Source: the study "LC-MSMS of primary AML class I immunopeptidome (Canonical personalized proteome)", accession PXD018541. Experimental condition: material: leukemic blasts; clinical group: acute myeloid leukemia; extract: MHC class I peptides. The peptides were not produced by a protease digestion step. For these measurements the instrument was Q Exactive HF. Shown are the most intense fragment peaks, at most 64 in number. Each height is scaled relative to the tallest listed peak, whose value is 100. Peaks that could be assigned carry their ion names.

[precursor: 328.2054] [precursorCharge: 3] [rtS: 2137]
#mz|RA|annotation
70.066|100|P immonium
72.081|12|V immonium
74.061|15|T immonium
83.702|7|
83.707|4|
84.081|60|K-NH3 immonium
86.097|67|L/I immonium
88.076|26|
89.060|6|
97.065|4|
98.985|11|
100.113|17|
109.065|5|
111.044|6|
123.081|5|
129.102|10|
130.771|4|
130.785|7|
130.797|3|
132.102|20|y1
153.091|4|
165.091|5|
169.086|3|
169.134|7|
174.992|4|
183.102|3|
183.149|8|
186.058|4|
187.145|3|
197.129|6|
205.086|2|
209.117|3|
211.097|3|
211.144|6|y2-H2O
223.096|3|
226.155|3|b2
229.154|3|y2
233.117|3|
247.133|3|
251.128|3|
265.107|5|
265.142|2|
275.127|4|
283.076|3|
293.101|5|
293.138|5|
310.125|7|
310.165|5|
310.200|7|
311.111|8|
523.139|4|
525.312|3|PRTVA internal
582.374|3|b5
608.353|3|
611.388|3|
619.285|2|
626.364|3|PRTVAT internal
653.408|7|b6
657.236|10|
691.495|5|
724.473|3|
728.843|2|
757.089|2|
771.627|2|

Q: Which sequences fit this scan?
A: KPRTVATPL
Conf.: very likely, 95%

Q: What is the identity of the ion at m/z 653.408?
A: What appears at m/z 653.408 is b6, namely the first 6 residues (KPRTVA), charge 1+.

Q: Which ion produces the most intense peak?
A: The ion at m/z 70.066 is P immonium, corresponding to the immonium ion of proline.

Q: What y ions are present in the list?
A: y1 and y2.